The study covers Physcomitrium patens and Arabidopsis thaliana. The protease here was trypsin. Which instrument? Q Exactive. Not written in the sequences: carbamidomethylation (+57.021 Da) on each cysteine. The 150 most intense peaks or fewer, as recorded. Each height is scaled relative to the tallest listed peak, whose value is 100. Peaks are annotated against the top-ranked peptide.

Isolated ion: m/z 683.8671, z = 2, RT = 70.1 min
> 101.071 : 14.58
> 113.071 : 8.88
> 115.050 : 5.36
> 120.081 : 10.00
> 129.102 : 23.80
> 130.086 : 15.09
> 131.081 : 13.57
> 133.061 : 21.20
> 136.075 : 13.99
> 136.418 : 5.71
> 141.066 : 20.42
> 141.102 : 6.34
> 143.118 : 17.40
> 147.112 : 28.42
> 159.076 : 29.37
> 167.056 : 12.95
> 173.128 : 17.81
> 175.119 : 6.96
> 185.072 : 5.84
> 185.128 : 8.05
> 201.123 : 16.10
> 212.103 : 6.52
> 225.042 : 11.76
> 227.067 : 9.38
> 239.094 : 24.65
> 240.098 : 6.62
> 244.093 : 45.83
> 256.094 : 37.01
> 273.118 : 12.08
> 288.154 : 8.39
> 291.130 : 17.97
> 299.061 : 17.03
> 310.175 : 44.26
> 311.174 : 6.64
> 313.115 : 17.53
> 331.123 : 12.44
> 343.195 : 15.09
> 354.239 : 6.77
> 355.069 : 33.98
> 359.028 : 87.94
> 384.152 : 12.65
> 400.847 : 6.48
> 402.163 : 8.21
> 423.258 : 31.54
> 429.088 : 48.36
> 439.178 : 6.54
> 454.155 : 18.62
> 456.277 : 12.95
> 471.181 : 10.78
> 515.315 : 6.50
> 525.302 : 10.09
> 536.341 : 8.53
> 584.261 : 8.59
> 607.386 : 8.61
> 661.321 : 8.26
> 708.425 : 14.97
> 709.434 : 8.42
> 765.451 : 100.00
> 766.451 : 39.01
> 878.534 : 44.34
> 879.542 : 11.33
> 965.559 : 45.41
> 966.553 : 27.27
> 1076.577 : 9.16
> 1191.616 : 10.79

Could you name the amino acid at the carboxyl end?
The residue is lysine (K).

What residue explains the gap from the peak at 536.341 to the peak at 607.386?
Difference 71.045, in line with alanine (A) (residue mass 71.037).

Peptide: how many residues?
13 residues long.

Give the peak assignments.
765.45 (y_7) | 244.09 (int. DQ) | 965.56 (y_9) | 878.53 (y_8) | 310.18 (y_2) | 766.45 (y_7 iso1) | 256.09 (b_3-H2O) | 423.26 (y_3) | 159.08 (b_2) | 147.11 (y_1) | 129.10 (y_1-H2O) | 141.07 (b_2-H2O) | 173.13 (int. SI-CO) | 313.12 (int. DQS-H2O) | 201.12 (int. SI) | 130.09 (y_1-NH3) | 343.20 (int. IGTA) | 708.43 (y_6) | 101.07 (imm. Q) | 136.08 (imm. Y) | 131.08 (a_2) | 384.15 (b_4-H2O) | 331.12 (int. DQS) | 879.54 (y_8 iso1) | 1191.62 (y_11-NH3) | 471.18 (b_5-H2O) | 1076.58 (y_10-NH3) | 607.39 (y_5) | 584.26 (b_6-H2O) | 536.34 (y_4) | 709.43 (y_6 iso1) | 402.16 (b_4) | 185.13 (int. AL)

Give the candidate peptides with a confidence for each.
GTDQSIGTALLYK
Confidence: 99%
Next best: none